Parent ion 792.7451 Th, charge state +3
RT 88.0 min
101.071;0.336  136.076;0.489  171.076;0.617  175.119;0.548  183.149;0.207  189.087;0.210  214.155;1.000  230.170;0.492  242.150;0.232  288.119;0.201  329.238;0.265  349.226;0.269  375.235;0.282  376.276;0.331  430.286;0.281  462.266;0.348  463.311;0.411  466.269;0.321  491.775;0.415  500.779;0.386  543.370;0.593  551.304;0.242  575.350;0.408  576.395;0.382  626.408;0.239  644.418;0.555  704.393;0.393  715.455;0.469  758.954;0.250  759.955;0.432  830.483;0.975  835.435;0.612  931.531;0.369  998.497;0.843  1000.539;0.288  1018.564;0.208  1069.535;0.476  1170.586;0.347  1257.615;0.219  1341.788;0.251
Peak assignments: 136.076 Imm-Y, 171.076 internal TS-H2O, 175.119 y1, 189.087 internal TS, 230.170 tag ion, 288.119 internal TAD, 329.238 b1, 375.235 y3, 430.286 b2, 462.266 y4, 543.370 b3, 575.350 y5, 626.408 b4-H2O, 644.418 b4, 704.393 y6, 715.455 b5, 830.483 b6, 835.435 y7, 931.531 b7, 998.497 y8, 1018.564 b8, 1069.535 y9, 1170.586 y10, 1257.615 y11
Putative peptide: (+229.16)-VTLTADTSTSTAYMELSSLR
Match probability: 99%
Modified residues: a TMT 6/10/11-plex tag on the N-terminus
Share of listed intensity explained: 64%
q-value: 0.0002
Stretches of unproven order: S18-L19

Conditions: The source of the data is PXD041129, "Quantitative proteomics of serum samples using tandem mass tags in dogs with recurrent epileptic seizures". Sample source (organism): Canis lupus. Recorded for this sample: material: serum. Protein cleavage by trypsin. The data come from Q Exactive.